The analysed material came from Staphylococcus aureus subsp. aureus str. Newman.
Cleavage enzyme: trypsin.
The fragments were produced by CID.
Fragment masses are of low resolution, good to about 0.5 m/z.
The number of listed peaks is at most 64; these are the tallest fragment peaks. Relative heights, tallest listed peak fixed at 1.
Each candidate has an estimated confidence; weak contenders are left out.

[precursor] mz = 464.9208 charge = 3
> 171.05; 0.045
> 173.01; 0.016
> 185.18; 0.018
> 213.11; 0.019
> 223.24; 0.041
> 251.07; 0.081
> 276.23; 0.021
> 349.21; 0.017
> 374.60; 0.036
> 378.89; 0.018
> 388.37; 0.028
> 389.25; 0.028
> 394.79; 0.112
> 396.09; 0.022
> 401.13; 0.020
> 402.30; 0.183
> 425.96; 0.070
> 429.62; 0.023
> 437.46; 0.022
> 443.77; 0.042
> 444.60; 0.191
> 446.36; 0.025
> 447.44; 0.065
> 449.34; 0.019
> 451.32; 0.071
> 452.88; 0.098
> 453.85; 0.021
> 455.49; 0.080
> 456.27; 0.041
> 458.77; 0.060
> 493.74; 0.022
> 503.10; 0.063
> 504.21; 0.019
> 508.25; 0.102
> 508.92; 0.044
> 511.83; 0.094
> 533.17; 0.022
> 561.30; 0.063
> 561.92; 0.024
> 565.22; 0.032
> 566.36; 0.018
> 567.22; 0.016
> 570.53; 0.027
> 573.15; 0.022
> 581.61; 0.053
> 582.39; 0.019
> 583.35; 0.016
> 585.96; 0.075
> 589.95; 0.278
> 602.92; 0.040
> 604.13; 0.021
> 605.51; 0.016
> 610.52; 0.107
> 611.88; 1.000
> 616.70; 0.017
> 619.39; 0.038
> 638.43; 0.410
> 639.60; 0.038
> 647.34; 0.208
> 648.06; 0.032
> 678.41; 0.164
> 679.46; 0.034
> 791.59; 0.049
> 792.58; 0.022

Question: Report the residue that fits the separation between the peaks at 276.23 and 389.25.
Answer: Gap of 113.02 observed, consistent with residue mass 113.08 for leucine or isoleucine (L/I).

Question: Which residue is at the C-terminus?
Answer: R, arginine.

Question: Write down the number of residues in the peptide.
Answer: 12 amino acid residues.

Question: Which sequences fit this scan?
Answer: VATVQFKDDLTR [99%]

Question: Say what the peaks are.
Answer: 276.23 (y2), 389.25 (y3), 619.39 (y5), 511.83 (y8++), 561.30 (y9++), 611.88 (y10++), 647.34 (y11++), 171.05 (b2), 638.43 (y11-H2O++)